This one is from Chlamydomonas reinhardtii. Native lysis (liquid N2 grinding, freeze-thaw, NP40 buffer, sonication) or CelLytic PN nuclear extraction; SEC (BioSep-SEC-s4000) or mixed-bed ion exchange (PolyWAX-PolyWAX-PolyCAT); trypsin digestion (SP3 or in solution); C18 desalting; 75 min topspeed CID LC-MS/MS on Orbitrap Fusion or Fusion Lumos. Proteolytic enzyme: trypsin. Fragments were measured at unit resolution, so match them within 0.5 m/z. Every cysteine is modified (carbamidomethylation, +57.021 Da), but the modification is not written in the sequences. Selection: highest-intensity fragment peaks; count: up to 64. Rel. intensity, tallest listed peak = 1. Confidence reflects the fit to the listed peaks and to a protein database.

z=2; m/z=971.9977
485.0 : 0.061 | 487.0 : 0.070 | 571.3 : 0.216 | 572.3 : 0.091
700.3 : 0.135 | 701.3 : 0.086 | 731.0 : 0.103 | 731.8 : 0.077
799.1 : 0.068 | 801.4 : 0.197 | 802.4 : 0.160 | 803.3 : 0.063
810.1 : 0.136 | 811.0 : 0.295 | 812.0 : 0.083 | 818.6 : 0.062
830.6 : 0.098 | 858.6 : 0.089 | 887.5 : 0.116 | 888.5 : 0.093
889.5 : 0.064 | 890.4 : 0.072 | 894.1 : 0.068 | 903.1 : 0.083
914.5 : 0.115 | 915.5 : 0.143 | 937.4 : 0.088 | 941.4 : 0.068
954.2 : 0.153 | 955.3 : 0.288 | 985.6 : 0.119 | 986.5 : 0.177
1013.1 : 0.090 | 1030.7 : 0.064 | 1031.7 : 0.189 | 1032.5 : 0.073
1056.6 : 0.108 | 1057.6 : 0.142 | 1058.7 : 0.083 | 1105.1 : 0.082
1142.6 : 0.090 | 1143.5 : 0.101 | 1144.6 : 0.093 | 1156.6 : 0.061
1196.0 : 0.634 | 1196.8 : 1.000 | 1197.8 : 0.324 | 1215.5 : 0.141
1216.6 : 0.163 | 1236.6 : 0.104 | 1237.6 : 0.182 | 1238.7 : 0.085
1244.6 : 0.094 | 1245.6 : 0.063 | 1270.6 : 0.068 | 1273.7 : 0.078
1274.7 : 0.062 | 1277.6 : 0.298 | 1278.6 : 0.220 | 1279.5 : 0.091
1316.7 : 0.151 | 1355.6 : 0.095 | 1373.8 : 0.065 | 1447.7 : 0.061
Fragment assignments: 571.3 y6; 801.4 y8; 700.3 y7; 985.6 y10; 887.5 b8; 914.5 y9; 1056.6 y11; 1355.6 b13-NH3; 572.3 y6 iso1; 1142.6 b11; 799.1 y16-H2O++; 941.4 b9-NH3
Shortlist:
1. TQVAEVCVAALTEPAAANK	strong, 90%
Modifications: only the fixed ones | Molecular formula: C82H139N23O29S | Intensity explained: 16% | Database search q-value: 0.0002 | Protein's organism: Chlamydomonas reinhardtii | Measured neutral mass: 1941.981 Da